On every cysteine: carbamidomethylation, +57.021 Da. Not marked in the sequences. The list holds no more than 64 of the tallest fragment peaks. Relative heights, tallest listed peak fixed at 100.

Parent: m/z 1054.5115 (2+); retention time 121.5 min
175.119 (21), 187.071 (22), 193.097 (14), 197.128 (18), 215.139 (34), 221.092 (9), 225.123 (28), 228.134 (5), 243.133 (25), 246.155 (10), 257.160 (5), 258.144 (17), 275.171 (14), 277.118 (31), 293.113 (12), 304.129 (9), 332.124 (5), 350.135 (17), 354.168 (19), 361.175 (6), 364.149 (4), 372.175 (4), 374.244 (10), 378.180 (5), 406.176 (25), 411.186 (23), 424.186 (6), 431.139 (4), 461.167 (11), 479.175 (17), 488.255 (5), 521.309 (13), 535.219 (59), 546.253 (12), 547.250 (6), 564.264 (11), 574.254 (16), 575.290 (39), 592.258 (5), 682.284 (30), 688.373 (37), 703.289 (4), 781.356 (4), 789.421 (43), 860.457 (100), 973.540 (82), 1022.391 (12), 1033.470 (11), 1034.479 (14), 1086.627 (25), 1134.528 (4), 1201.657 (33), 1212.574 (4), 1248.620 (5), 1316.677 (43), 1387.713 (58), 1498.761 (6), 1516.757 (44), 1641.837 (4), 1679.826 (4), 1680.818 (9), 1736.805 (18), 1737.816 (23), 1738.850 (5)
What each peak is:
175.119,y1
246.155,y2
488.255,y4
575.290,y5
688.373,y6
789.421,y7
860.457,y8
973.540,y9
1086.627,y10
1201.657,y11
1316.677,y12
1387.713,y13
1516.757,y14
1679.826,y15
243.133,b2
372.175,b3
592.258,b5
1022.391,b9
1498.761,y14-H2O
225.123,b2-H2O
354.168,b3-H2O
411.186,b4-H2O
574.254,b5-H2O
703.289,b6-H2O
215.139,a2
564.264,a5
187.071,internal EG
193.097,internal GY-CO
221.092,internal GY
293.113,internal YE
332.124,internal EGY-H2O
350.135,internal EGY
364.149,internal YEA
431.139,internal EADD
479.175,internal EGYE
Possible identities:
1. ELEGYEADDIIATLSNQAR (prob. 0.99)
Modifications: none
Chemical formula: C89H142N24O35
Error: +0.7 ppm
Explained intensity: 69%
Backbone bonds with an ion: 16 of 18
Source protein: DNA polymerase I (polA, Q5LLS7)
Location: 114-132
Protein's organism: Ruegeria pomeroyi
Observed mass: 2107.008 Da

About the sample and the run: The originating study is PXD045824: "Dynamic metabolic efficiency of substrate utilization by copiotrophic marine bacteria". The study's record names Alteromonas macleodii and Ruegeria pomeroyi DSS-3. Protein digestion was performed with trypsin. Instrument used: Orbitrap Fusion.